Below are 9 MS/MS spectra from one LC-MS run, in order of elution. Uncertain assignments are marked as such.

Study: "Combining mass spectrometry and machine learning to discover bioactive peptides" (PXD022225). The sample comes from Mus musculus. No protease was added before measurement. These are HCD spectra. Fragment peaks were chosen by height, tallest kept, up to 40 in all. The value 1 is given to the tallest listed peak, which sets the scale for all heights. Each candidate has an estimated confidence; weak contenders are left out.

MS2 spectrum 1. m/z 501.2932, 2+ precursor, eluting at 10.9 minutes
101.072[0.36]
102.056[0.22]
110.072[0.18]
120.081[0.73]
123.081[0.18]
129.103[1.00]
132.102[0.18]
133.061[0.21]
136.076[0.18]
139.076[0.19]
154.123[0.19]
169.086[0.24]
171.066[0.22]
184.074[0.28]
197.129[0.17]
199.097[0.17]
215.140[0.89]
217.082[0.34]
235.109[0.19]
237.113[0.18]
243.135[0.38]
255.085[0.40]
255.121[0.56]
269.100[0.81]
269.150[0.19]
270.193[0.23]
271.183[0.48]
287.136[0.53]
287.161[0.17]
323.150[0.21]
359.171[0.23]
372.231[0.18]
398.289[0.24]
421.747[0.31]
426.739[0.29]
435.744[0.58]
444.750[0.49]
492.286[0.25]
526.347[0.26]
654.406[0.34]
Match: RLKQQSEL
Confidence: 90%
Precursor error: +5.3 ppm
Bonds covered: 5 of 7
Fragment matches:
132.102,y1 +L
270.193,b2 +RL
398.289,b3 +K
526.347,b4 +Q
654.406,b5 +Q
435.744,b7²⁺ +SE
243.135,y2-H2O
426.739,b7-H2O²⁺
492.286,parent-H2O²⁺
101.072,imm(Q)
102.056,imm(E)

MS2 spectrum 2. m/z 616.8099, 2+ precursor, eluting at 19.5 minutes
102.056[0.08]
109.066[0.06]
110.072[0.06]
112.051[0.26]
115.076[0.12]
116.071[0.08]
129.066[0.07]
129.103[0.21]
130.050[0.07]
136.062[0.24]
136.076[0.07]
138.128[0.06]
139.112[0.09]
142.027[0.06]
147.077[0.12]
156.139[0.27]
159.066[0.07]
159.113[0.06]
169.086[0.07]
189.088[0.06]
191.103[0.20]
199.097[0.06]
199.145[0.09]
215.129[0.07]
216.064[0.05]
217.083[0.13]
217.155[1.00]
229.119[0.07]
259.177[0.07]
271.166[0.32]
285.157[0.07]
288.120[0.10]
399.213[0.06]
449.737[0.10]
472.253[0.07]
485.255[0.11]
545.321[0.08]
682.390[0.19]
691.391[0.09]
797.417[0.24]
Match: unidentified

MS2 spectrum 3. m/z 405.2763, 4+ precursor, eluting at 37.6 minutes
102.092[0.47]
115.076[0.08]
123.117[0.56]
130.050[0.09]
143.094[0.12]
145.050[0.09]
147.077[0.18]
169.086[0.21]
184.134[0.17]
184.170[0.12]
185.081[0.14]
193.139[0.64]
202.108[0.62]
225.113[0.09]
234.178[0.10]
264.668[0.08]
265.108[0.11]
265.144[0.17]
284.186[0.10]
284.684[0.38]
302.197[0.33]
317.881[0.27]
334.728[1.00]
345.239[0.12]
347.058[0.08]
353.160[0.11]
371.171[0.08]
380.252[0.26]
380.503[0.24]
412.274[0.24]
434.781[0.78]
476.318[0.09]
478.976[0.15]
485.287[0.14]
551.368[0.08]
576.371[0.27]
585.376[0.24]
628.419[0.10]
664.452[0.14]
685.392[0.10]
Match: not identified

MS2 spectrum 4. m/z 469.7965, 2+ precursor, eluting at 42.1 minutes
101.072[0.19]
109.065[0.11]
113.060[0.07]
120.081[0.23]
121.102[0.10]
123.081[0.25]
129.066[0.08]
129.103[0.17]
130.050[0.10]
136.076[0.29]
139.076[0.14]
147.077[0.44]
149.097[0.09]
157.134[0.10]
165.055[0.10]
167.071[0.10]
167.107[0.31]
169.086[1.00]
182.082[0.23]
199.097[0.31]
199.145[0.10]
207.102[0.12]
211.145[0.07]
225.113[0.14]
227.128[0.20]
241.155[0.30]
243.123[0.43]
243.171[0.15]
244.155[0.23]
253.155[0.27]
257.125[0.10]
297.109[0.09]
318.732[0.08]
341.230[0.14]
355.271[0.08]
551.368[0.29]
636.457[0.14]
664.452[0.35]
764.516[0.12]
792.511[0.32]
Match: ALRPLLQGA
Confidence: 85%
Precursor error: +8.0 ppm
Bonds covered: 4 of 8
From protein: Cytochrome b-c1 complex subunit Rieske, mitochondrial (Uqcrfs1, Q9CR68)
Fragment matches:
147.077,y2 +GA
341.230,b3 +ALR
551.368,b5 +PL
664.452,b6 +L
792.511,b7 +Q
129.066,y2-H2O
257.125,y3-H2O
157.134,a2
636.457,a6
764.516,a7
101.072,imm(Q)

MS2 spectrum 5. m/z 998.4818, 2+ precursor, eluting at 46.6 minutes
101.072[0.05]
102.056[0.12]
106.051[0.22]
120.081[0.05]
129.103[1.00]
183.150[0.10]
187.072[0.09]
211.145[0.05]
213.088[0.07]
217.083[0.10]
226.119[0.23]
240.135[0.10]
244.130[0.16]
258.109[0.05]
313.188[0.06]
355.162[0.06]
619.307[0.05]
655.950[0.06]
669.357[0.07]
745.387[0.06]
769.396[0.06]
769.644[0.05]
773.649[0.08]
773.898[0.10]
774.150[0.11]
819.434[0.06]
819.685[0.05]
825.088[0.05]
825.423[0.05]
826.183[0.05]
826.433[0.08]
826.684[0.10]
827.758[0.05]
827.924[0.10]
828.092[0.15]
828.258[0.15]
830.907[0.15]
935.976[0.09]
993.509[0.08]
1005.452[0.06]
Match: unidentified

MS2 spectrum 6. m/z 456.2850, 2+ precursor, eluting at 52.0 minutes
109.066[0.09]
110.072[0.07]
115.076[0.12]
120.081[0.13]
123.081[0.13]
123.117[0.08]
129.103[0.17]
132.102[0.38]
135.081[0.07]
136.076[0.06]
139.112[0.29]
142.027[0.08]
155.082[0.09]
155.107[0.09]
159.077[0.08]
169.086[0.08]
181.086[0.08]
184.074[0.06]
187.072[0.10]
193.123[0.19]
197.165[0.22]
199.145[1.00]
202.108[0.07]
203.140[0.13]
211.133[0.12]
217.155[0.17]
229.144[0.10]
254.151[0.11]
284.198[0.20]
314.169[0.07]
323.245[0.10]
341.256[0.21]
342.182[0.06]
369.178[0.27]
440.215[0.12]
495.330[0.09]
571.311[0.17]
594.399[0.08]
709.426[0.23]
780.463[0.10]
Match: unknown

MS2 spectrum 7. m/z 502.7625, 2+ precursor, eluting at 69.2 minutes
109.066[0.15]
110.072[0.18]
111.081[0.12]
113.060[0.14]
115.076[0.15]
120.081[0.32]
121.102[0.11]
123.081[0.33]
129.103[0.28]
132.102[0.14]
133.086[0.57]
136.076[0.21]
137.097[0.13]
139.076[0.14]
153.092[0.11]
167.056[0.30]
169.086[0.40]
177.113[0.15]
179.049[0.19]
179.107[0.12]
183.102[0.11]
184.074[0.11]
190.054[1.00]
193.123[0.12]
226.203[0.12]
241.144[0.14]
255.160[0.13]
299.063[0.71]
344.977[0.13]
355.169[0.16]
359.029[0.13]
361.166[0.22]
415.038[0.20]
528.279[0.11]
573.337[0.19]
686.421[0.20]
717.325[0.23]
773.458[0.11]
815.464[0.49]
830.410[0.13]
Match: [+42.0106]-M[+15.9949]ELERIVG
Confidence: 90%
Precursor error: +9.6 ppm
Bonds covered: 5 of 7
From protein: CUE domain-containing protein 2 (Cuedc2, Q9CXX9)
Fragment matches:
573.337,y5
686.421,y6 +L
815.464,y7 +E
190.054,b1 +[+42.0106]-M[+15.9949]
717.325,b5
830.410,b6 +I
528.279,int. ELER

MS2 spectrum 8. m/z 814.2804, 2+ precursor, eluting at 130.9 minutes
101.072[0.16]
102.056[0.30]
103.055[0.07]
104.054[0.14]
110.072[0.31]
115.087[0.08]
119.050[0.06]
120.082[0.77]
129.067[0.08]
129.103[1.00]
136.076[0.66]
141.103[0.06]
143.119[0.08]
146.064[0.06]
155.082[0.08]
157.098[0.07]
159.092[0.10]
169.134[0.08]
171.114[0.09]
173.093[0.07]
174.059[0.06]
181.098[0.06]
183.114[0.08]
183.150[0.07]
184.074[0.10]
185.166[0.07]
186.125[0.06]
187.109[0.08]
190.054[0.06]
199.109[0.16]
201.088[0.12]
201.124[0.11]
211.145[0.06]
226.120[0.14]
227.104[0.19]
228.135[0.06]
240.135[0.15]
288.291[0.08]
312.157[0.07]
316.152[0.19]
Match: no peptide assigned

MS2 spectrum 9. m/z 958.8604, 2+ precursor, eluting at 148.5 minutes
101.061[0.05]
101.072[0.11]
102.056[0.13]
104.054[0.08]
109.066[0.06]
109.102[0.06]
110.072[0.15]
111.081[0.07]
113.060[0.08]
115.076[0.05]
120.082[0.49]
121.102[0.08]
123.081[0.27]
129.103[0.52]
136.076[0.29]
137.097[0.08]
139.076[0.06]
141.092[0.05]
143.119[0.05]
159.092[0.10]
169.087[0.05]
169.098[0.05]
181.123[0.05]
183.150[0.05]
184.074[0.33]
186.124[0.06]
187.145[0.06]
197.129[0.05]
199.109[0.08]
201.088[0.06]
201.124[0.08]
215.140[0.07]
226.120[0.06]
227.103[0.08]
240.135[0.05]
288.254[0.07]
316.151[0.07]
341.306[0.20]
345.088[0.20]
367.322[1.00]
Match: unidentified